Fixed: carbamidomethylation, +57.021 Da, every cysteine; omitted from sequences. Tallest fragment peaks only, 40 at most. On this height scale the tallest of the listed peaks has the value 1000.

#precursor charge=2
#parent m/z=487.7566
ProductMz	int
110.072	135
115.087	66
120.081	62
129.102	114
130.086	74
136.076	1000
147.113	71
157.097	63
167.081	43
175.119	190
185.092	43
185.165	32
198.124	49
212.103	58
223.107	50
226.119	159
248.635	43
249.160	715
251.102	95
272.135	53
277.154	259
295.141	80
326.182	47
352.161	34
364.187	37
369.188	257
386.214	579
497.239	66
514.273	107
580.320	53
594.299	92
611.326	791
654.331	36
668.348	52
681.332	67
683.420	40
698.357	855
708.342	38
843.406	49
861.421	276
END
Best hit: IYSPQPNR
Certainty: firm
Mods: none | Chemical formula: C43H67N13O13 | Monoisotopic mass: 973.4981 Da | Error: +0.5 ppm | Intensity explained: 85% | Bonds covered: 6 of 7 | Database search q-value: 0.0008
Assignments: 136.076 is imm. Y; 698.357 is y6; 611.326 is y5; 249.160 is a2; 386.214 is y3; 861.421 is y7; 277.154 is b2; 369.188 is y3-NH3; 175.119 is y1; 226.119 is PQ internal; 514.273 is y4; 251.102 is YS internal; 594.299 is y5-NH3; 681.332 is y6-NH3; 157.097 is SP-CO internal; 212.103 is PN internal; 272.135 is y2-NH3; 223.107 is YS-CO internal; 843.406 is y7-H2O; 198.124 is PQ-CO internal; 167.081 is SP-H2O internal; 185.092 is SP internal; 364.187 is b3

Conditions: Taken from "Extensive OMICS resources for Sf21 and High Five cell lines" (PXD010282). The study covers Spodoptera frugiperda and Trichoplusia ni. The sample: strain: Sf21; material: cells; extract: tryptic peptides, high pH reversed-phase prefractionated; method: MaxQuant Andromeda peak list, HCD FTMS. Enzyme used for proteolysis: trypsin. Fragment peaks have been charge-reduced to 1+ wherever their charge could be determined.